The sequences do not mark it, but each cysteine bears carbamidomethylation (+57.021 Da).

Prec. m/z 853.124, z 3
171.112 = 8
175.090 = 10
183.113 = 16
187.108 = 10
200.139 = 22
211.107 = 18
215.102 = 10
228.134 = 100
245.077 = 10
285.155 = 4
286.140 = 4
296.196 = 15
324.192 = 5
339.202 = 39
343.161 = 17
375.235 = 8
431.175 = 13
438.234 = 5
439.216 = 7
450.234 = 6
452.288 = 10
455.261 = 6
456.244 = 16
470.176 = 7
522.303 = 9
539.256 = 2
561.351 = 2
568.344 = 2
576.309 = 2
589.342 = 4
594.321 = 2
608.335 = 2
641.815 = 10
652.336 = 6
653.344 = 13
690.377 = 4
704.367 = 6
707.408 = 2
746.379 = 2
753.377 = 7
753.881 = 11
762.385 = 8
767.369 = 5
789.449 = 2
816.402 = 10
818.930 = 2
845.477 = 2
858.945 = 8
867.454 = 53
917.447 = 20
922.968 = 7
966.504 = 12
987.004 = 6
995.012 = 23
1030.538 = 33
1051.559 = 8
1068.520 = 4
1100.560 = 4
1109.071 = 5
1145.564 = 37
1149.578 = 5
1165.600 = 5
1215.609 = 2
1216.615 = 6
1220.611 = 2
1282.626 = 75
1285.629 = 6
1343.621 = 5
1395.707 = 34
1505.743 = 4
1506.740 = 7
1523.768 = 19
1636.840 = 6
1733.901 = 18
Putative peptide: INLN(deam)LGPTPIQIHDLTYMFLSR (70%) or INLNLGPTPIQIHDLTYMFLSR picked at isotope +1 (25%)
Either deamidation, or the instrument picked a heavier isotope.
Measured neutral mass: 2556.350 Da
Matched peaks (top candidate): 375.235 (y3) | 522.303 (y4) | 653.344 (y5) | 816.402 (y6) | 917.447 (y7) | 1030.538 (y8) | 1145.564 (y9) | 1282.626 (y10) | 641.815 (y10++) | 1395.707 (y11) | 1523.768 (y12) | 762.385 (y12++) | 1636.840 (y13) | 818.930 (y13++) | 1733.901 (y14) | 867.454 (y14++) | 966.504 (y16++) | 995.012 (y17++) | 1051.559 (y18++) | 1109.071 (y19++) | 1165.600 (y20++) | 228.134 (b2) | 456.244 (b4) | 1505.743 (y12-H2O) | 1506.740 (y12-NH3) | 753.377 (y12-H2O++) | 753.881 (y12-NH3++) | 858.945 (y14-NH3++) | 1100.560 (y19-NH3++) | 211.107 (b2-NH3) | 324.192 (b3-NH3) | 438.234 (b4-H2O) | 439.216 (b4-NH3) | 608.335 (b6-H2O) | 200.139 (a2) | 171.112 (internal LG) | 286.140 (internal N(deam)LG) | 339.202 (internal PIQ) | 343.161 (internal NLN(deam)) | 452.288 (internal PIQI) | 589.342 (internal PIQIH) | 704.367 (internal PIQIHD)

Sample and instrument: organism=Salmo salar. Experimental condition: material: blood plasma. The protein sample was treated with trypsin for digestion. MS/MS acquired on Q Exactive.